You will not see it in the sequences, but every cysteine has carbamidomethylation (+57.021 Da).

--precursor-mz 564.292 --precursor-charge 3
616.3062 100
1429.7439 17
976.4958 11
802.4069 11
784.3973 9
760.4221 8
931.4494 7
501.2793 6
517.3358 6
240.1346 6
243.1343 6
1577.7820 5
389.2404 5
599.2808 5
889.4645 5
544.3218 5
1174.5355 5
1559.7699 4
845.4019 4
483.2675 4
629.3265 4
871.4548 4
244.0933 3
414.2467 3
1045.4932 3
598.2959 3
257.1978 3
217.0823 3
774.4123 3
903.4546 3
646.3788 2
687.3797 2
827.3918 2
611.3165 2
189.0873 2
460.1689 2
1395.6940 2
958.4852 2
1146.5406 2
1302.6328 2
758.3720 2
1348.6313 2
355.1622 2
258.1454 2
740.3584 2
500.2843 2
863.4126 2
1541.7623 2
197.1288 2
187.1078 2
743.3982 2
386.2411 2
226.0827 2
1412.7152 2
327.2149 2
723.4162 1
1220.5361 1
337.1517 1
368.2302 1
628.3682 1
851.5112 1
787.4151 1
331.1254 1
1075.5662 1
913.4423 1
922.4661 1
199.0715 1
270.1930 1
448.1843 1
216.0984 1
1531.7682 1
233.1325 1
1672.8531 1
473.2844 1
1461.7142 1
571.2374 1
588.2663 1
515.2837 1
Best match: RIGSSDVSENEKKEL
Probability: 99%
Formula: C69H119N21O28
Matched intensity: 79%
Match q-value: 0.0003
Source protein: phenylalanine--tRNA ligase (fars-1, Q9GYS8)
Protein positions: 201-215
Protein's organism: Caenorhabditis elegans
Measured neutral mass: 1689.854 Da
Assignments: 616.31: b6, 976.50: y8, 802.41: b8, 784.40: b8-H2O, 760.42: y6, 931.45: b9, 501.28: b5, 517.34: y4, 240.13: internal EK-H2O, 243.13: y2-H2O, 389.24: y3, 599.28: b6-NH3, 889.46: y7, 1174.54: b11, 1559.77: b14, 483.27: b5-H2O, 871.45: y7-H2O, 244.09: internal EN, 414.25: b4, 1045.49: b10, 598.30: b6-H2O, 257.20: internal KK, 217.08: internal SE, 774.41: a8, 903.45: a9, 646.38: y5, 189.09: internal SE-CO, 460.17: internal SENE, 958.49: y8-H2O, 1146.54: a11, 1302.63: b12, 258.15: internal EK, 500.28: internal NEKK, 1541.76: b14-H2O, 187.11: internal VS, 743.40: y6-NH3, 386.24: internal EKK, 226.08: internal EN-H2O, 1412.72: b13-H2O, 327.21: b3, 368.23: internal EKK-H2O, 628.37: y5-H2O, 331.13: internal SEN, 1075.57: y9, 913.44: b9-H2O, 199.07: internal SE-H2O, 270.19: b2, 216.10: internal EN-CO, 1531.77: a14, 473.28: a5, 515.28: internal EKKE

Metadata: Species sampled: Caenorhabditis elegans. Sample conditions: strain: syp-4::ha(ie29); gfp::cosa-1(meIs8); genotype: HA-tagged SYP-4, GFP-tagged COSA-1; material: meiotic nuclei from germline; time: young adult (48 hours after L1); medium: peptone-enriched nematode growth medium with E. coli OP50; treatment: bait: anti-HA antibody (SYP-4::HA); extract: anti-HA immunoprecipitation, in-gel digestion. Protein cleavage by chymotrypsin.